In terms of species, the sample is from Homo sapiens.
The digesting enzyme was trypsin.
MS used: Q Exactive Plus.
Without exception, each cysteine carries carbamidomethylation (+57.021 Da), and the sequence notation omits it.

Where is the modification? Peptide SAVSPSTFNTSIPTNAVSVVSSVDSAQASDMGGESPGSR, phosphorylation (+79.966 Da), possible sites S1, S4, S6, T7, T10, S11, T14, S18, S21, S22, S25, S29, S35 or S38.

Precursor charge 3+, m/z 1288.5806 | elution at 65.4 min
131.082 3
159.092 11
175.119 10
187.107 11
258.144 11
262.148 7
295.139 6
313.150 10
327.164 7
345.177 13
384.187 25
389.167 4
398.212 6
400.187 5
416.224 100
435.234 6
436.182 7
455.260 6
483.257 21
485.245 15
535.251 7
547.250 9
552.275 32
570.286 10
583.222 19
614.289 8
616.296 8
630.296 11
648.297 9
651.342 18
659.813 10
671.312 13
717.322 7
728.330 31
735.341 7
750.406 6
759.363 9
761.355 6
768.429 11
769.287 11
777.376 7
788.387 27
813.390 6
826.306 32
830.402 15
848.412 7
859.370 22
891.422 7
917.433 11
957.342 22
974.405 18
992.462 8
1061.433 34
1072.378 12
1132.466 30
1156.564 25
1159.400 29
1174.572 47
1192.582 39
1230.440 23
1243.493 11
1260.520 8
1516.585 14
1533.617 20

The modification is assigned to S35: SAVSPSTFNTSIPTNAVSVVSSVDSAQASDMGGES(ph)PGSR. The ions y2 at 262.148 and y4 at 416.224 fit S35 and not S38. Localization to S35 is in line with y5 at 583.222, y8 at 826.306 and y9 at 957.342; localization to S29 is not. Ion evidence (y8 at 826.306, y11 at 1159.400 and y12 at 1230.440) fits S35, not S25.

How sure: secure, 98%
Peak labels: 131.082 (a2) | 175.119 (y1) | 187.107 (internal VS) | 258.144 (b3) | 262.148 (y2) | 295.139 (internal PTN-H2O) | 313.150 (internal PTN) | 327.164 (b4-H2O) | 345.177 (b4) | 384.187 (internal PTNA) | 389.167 (internal SSVD) | 398.212 (y4-H2O) | 416.224 (y4) | 483.257 (internal PTNAV) | 485.245 (y5-H3PO4) | 547.250 (internal PSTFN) | 570.286 (internal PTNAVS) | 583.222 (y5) | 614.289 (y6-H3PO4) | 648.297 (internal PSTFNT) | 671.312 (y7-H3PO4) | 728.330 (y8-H3PO4) | 759.363 (b8-H2O) | 769.287 (y7) | 777.376 (b8) | 826.306 (y8) | 859.370 (y9-H3PO4) | 891.422 (b9) | 957.342 (y9) | 974.405 (y10-H3PO4) | 992.462 (b10) | 1061.433 (y11-H3PO4) | 1072.378 (y10) | 1132.466 (y12-H3PO4) | 1159.400 (y11) | 1174.572 (b12-H2O) | 1192.582 (b12) | 1230.440 (y12) | 1260.520 (y13-H3PO4) | 1516.585 (y15) | 1533.617 (y16-H3PO4)